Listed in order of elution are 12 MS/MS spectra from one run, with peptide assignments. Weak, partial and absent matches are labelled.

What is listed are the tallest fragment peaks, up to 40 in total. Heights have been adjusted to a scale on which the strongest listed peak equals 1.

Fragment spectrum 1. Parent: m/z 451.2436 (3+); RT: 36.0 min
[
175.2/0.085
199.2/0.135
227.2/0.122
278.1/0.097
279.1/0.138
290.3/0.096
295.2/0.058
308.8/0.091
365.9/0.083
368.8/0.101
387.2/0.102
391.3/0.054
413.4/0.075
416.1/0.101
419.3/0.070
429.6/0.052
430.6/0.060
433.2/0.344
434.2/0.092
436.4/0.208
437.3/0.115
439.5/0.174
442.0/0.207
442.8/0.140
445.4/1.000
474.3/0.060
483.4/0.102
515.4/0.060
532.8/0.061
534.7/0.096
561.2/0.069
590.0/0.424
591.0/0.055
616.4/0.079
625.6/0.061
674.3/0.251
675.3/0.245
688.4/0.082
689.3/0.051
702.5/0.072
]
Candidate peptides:
#1 VHC[Carbamidomethyl]PIETQVLR - 99%
Cleavages seen: 6 of 10
Organism: Homo sapiens
Neutral mass: 1350.709 Da
Termini: one end was not made by the enzyme
Annotated peaks: {"y1+": 175.2, "b3++": 199.2, "b5-H2O++": 295.2, "y5++": 308.8, "b6++": 368.8, "y3+": 387.2, "b7++": 419.3, "prec-H2O+++": 445.4, "b8-H2O++": 474.3, "b8++": 483.4, "y4+": 515.4, "b9++": 532.8, "y5+": 616.4}

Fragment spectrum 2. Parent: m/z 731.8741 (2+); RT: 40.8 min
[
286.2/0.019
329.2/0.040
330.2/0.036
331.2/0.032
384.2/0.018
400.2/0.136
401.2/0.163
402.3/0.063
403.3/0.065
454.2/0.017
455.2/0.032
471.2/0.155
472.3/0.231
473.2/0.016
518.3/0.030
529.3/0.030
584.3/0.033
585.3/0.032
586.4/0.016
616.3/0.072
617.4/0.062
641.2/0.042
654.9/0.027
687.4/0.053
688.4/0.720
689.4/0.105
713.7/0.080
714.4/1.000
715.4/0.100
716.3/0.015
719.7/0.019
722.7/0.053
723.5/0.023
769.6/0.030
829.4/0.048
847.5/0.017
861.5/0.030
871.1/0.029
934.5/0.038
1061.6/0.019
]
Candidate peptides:
#1 [Carbamyl]-GTTVTVSSASPTSPK - 85%
#2 other - 15%
Cleavages seen: 6 of 14
Organism: Homo sapiens
Neutral mass: 1461.734 Da
Annotated peaks: {"y3+": 331.2, "y5+": 529.3, "b6-H2O+": 584.3, "y6+": 616.3, "y7+": 687.4, "b7+": 689.4, "b9-H2O+": 829.4, "b9+": 847.5, "y9+": 861.5, "b10+": 934.5}

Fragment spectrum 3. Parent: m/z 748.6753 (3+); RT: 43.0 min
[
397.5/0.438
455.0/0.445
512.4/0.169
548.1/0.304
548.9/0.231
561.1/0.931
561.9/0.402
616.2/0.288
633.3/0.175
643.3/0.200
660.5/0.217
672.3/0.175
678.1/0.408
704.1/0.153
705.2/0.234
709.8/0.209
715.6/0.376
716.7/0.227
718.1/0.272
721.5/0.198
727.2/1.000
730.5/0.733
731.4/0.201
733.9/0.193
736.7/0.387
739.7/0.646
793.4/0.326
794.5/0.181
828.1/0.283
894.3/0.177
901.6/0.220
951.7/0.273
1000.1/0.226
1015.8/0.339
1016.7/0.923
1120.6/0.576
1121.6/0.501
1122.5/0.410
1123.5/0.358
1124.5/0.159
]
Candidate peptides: no confident match
Neutral mass: 2243.004 Da

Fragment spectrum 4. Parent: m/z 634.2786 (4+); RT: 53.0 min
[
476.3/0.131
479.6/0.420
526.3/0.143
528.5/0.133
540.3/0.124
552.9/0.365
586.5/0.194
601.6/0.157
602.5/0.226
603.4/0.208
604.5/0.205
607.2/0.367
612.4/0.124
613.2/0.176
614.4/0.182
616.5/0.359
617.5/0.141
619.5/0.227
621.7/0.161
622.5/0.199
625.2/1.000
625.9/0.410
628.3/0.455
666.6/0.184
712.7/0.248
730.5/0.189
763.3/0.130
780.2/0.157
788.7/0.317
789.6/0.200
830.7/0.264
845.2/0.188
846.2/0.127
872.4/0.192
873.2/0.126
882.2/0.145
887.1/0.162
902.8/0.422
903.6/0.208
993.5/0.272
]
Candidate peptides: not identified
Neutral mass: 2533.085 Da

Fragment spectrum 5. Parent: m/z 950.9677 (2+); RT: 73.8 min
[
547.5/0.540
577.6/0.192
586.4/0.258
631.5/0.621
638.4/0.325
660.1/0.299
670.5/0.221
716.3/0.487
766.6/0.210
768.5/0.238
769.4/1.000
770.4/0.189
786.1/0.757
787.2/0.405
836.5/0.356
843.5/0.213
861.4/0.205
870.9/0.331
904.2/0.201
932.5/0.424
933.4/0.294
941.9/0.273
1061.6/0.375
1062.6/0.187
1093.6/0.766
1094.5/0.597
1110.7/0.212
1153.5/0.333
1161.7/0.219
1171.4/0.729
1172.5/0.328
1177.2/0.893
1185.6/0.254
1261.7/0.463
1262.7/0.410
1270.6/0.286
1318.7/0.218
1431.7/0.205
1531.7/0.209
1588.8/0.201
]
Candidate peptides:
#1 KVC[Carbamidomethyl]QDC[Carbamidomethyl]PLLAPLN[Deamidated]DTR - 70%
#2 other - 30%
Neutral mass: 1899.921 Da
Annotated peaks: {"b5+": 631.5, "y6+": 716.3, "prec-H2O++": 941.9, "y10+": 1110.7, "b10+": 1185.6, "y11+": 1270.6}

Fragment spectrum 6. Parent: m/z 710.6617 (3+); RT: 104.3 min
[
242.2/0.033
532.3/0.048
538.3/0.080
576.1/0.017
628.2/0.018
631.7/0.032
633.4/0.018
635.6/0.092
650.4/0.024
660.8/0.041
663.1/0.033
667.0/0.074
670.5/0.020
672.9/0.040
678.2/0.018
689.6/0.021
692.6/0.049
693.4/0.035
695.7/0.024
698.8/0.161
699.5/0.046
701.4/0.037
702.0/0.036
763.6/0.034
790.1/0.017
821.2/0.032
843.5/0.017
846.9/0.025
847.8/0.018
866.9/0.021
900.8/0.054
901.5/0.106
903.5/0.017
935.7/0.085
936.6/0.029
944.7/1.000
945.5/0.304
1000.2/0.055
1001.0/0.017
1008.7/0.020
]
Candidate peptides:
#1 LQSC[Carbamidomethyl]DLFDEFDNIPC[Carbamidomethyl]KK with an M+1 precursor - 99%
Cleavages seen: 5 of 16
Organism: Homo sapiens
Neutral mass: 2128.963 Da (M+1 peak)
Annotated peaks: {"b2+": 242.2, "y4+": 532.3, "y12++": 763.6, "y13++": 821.2, "y14++": 900.8, "y15-H2O++": 935.7, "y15++": 944.7}

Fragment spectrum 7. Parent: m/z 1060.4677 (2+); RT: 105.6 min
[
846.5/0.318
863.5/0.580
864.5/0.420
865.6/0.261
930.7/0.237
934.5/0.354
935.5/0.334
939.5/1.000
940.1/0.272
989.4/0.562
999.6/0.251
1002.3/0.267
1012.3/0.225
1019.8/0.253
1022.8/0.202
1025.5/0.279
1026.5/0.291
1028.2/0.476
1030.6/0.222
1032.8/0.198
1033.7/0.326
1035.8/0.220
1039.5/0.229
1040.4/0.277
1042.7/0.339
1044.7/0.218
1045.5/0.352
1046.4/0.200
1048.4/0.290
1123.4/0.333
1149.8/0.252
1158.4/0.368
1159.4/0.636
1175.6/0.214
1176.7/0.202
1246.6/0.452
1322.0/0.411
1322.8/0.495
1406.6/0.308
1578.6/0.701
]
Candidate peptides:
#1 LEWLGN[Deamidated]C[Carbamidomethyl]SGLNDETYGYK - 85%
#2 other - 15%
Cleavages seen: 7 of 17
Organism: Homo sapiens
Neutral mass: 2118.921 Da
Annotated peaks: {"y15++": 846.5, "y16++": 939.5, "y8+": 989.4, "y10+": 1159.4, "y11+": 1246.6, "y12+": 1406.6, "y14+": 1578.6}

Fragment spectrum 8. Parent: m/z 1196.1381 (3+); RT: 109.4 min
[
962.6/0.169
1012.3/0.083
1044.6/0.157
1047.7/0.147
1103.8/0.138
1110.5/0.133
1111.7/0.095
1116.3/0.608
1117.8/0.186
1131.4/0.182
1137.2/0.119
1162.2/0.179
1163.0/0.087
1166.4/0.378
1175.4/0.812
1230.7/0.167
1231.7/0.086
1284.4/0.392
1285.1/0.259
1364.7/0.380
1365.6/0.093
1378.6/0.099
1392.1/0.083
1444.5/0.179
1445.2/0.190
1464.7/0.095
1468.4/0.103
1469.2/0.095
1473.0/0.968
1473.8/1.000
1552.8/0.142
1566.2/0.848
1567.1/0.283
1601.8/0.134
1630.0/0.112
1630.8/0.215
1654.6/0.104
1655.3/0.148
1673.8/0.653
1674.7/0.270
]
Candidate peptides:
#1 LQSGAWGC[Carbamidomethyl]C[Carbamidomethyl]PFTQAVC[Carbamidomethyl]C[Carbamidomethyl]EDHIHC[Carbamidomethyl]C[Carbamidomethyl]PAGFTC[Carbamidomethyl] - 90%
Cleavages seen: 9 of 29
Organism: Homo sapiens
Neutral mass: 3585.392 Da
Termini: one end was not made by the enzyme
Annotated peaks: {"y15++": 962.6, "y16++": 1012.3, "y19++": 1162.2, "b21-H2O++": 1230.7, "y21++": 1284.4, "y23++": 1444.5, "b24++": 1468.4, "y24++": 1473.0, "y27++": 1630.0, "b28++": 1654.6}

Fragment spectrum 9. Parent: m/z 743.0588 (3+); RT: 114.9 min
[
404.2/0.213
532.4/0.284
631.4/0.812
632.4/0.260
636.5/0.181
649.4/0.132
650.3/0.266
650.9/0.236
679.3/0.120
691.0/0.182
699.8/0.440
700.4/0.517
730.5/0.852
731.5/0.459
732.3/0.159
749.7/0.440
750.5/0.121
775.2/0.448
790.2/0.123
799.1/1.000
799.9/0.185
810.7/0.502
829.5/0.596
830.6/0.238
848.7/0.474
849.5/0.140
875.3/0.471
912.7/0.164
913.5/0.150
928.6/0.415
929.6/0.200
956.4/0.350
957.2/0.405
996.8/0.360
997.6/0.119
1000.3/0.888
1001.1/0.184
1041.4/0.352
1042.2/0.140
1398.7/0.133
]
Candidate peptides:
#1 N[Deamidated]LSYEAAPSHEVVVVVQSVAK - 85%
#2 other - 15%
Cleavages seen: 11 of 20
Organism: Homo sapiens
Neutral mass: 2226.155 Da
Annotated peaks: {"y4+": 404.2, "y5+": 532.4, "y6+": 631.4, "y6+ 13C": 632.4, "b12++": 650.3, "b6+": 679.3, "y13++ or b13-H2O++": 691.0, "b13++": 699.8, "y7+": 730.5, "y7+ 13C": 731.5, "b14++": 749.7, "y15++": 775.2, "b15-H2O++": 790.2, "b15++": 799.1, "y16++": 810.7, "y8+": 829.5, "y8+ 13C": 830.6, "b16++": 848.7, "y17++": 875.3, "b17++": 912.7, "y9+": 928.6, "y9+ 13C": 929.6, "b18++ or y18++": 956.4, "y19++": 1000.3, "b20++": 1041.4, "b13+": 1398.7}

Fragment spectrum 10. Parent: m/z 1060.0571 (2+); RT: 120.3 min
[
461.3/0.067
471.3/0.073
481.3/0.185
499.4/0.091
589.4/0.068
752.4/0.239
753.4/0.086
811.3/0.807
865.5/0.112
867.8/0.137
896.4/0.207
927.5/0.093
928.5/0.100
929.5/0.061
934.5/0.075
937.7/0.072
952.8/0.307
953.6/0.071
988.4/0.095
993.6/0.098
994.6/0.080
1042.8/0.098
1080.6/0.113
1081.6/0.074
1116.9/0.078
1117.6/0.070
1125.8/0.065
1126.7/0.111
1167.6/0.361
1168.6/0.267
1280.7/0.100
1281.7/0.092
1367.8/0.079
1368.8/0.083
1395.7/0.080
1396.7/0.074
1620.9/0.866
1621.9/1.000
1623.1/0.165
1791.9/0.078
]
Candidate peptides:
#1 GSAIGLPQN[Deamidated]ISSQIYQLNSK - 80%
#2 GSAIGLPQNISSQ[Deamidated]IYQLNSK - 10%
Organism: Homo sapiens
Neutral mass: 2118.100 Da
Annotated peaks under the best match: {"y4+": 461.3, "a6+": 471.3, "b6-H2O+": 481.3, "b6+": 499.4, "y5+": 589.4, "y6+": 752.4, "y6+ 13C": 753.4, "y14++": 811.3, "y7+": 865.5, "y15++": 867.8, "y16++": 896.4, "b10-H2O+": 934.5, "y17++": 952.8, "y18++": 988.4, "y8+": 993.6, "y9+": 1080.6, "y9+ 13C": 1081.6, "b12+": 1126.7, "y10+": 1167.6, "y10+ 13C": 1168.6, "y11+": 1280.7, "y11+ 13C": 1281.7, "b14+": 1367.8, "b14+ 13C": 1368.8, "y12+": 1395.7, "y12+ 13C": 1396.7, "y14+": 1620.9, "y14+ 13C": 1621.9}

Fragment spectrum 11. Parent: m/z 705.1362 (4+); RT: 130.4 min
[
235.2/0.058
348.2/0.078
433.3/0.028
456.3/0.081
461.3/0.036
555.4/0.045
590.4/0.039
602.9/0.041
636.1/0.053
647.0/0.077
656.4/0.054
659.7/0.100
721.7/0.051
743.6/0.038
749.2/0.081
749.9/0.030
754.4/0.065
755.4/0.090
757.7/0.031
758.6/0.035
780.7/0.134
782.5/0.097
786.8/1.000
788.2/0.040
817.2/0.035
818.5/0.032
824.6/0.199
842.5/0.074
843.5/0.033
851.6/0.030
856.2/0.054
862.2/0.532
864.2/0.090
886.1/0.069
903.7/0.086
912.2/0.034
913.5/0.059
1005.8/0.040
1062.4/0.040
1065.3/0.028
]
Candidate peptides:
#1 YALLPHLYTLFHQAHVAGETVARPL - 99%
Cleavages seen: 13 of 24
Organism: Homo sapiens
Neutral mass: 2816.516 Da
Termini: one end was not made by the enzyme
Annotated peaks: {"b2+": 235.2, "b3+": 348.2, "a4+": 433.3, "y4+": 456.3, "b4+": 461.3, "y5+": 555.4, "y6+": 656.4, "b17+++": 659.7, "y14++": 743.6, "b20+++": 755.4, "y21-H2O+++ or y21-NH3+++": 780.7, "y21+++": 786.8, "y15++": 817.2, "y8-H2O+ or y22+++": 824.6, "y8+": 842.5, "y8+ 13C": 843.5, "y23+++": 862.2, "b23+++": 864.2, "b15++": 903.7, "y9+": 913.5, "y18++": 1005.8}

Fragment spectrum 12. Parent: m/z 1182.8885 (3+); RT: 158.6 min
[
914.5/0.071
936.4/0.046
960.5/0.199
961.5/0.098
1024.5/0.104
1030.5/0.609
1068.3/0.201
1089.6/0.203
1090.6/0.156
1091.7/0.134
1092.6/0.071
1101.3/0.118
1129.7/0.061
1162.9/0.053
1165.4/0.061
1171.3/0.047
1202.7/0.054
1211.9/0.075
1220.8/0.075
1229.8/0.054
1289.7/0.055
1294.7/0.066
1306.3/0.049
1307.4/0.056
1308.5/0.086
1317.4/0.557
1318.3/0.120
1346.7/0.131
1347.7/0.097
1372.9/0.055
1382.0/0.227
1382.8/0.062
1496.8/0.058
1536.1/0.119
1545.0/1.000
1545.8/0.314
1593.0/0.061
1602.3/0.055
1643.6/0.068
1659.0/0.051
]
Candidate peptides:
#1 VMDLPTQEPALGTTC[Carbamidomethyl]YASGWGSIEPEEFLTPK plus a sodium ion in place of a proton (+21.982 Da), site not determined - 40%
#2 other - 60%
Neutral mass: 3545.644 Da
Annotated peaks: {"b8+": 936.4, "y8+": 960.5, "y8+ 13C": 961.5, "y9+": 1089.6, "y9+ 13C": 1090.6, "b20++": 1101.3, "b21++": 1129.7, "y10+": 1202.7, "b23-H2O++": 1220.8, "b23++": 1229.8, "y11+": 1289.7, "y24++": 1306.3, "y12+": 1346.7, "y12+ 13C": 1347.7, "y25++": 1382.0, "y28++ or b28++": 1545.0}

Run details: Sample species: Homo sapiens. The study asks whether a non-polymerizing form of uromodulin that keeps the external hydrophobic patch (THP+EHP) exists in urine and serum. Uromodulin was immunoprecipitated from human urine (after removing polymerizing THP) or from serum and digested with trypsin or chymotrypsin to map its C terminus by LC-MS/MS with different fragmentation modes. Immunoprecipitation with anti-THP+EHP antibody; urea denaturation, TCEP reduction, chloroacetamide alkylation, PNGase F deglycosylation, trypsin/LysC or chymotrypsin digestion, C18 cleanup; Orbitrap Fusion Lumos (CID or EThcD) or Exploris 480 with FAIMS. enzyme=trypsin. Fragmentation technique: CID. The fragment scans are low resolution (about ±0.5 m/z).